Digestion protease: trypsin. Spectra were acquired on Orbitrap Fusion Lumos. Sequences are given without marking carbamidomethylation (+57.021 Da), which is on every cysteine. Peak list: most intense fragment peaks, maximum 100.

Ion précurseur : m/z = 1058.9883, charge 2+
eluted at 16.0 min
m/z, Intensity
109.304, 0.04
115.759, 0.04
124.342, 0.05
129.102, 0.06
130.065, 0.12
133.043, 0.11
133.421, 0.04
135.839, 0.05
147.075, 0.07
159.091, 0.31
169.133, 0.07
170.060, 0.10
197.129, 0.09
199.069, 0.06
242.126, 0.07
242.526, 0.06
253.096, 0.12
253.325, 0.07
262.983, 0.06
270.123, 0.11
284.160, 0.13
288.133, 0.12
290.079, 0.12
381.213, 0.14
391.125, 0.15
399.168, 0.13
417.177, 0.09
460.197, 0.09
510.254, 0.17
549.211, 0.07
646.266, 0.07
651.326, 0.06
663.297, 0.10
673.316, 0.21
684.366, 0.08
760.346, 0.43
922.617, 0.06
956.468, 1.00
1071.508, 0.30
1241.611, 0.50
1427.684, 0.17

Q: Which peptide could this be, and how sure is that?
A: WTECLWGIDPVSYESFK (near certain)

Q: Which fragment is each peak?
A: 956.468 -> y8, 1241.611 -> y11, 760.346 -> y6, 159.091 -> immonium W, 1071.508 -> y9, 673.316 -> y5, 510.254 -> y4, 1427.684 -> y12, 391.125 -> int. TEC, 381.213 -> y3, 284.160 -> int. PVS, 399.168 -> b3-H2O, 288.133 -> b2, 290.079 -> int. EC, 270.123 -> b2-H2O, 133.043 -> immonium C(cam), 663.297 -> int. PVSYES, 197.129 -> int. PV, 417.177 -> b3, 460.197 -> int. CLW, 169.133 -> int. PV-CO, 129.102 -> y1-H2O

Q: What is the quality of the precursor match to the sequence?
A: The m/z should be 1058.9879 in theory, so the error is +0.4 ppm.

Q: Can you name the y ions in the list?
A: y3, y4, y5, y6, y8, y9, y11 and y12.

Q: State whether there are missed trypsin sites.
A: No missed sites.